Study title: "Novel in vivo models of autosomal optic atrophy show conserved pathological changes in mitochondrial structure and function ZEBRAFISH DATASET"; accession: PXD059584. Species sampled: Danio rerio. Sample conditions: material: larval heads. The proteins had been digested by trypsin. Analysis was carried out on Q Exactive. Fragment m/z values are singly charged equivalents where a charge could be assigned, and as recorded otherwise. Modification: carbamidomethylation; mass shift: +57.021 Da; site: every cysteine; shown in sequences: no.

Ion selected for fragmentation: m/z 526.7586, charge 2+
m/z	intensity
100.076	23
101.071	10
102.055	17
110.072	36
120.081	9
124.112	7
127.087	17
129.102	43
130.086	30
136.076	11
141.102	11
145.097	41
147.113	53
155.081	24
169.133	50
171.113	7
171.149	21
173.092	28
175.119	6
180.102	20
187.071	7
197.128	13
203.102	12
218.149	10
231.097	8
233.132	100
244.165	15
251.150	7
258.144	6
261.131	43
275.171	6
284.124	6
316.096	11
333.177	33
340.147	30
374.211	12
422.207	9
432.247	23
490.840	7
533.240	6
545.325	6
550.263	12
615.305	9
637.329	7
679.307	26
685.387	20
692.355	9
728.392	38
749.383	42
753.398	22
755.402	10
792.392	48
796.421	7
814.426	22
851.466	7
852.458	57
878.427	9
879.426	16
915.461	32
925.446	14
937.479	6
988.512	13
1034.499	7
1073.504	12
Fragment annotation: 101.071 -> Q immonium, 102.055 -> E immonium, 129.102 -> y1-H2O, 130.086 -> y1-NH3, 147.113 -> y1, 197.128 -> b2-CH4SO, 233.132 -> a2, 258.144 -> y2-NH3, 275.171 -> y2, 374.211 -> b3, 422.207 -> y3, 533.240 -> y4-NH3, 550.263 -> y4, 615.305 -> y5-CH4SO, 679.307 -> y5, 728.392 -> y6-CH4SO, 792.392 -> y6
Top hit: M[Oxidation]ILEQM[Oxidation]QK
Conf.: 0.99
Modified residues: oxidation on M1 and oxidation on M6 | Chemical formula: C43H77N11O15S2 | Precursor error: -1.5 ppm | Backbone bonds with an ion: 6 of 7 | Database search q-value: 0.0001 | From protein: Stress-induced-phosphoprotein 1 (stip1, Q5RKM3) | Order not shown by the fragments: M1-I2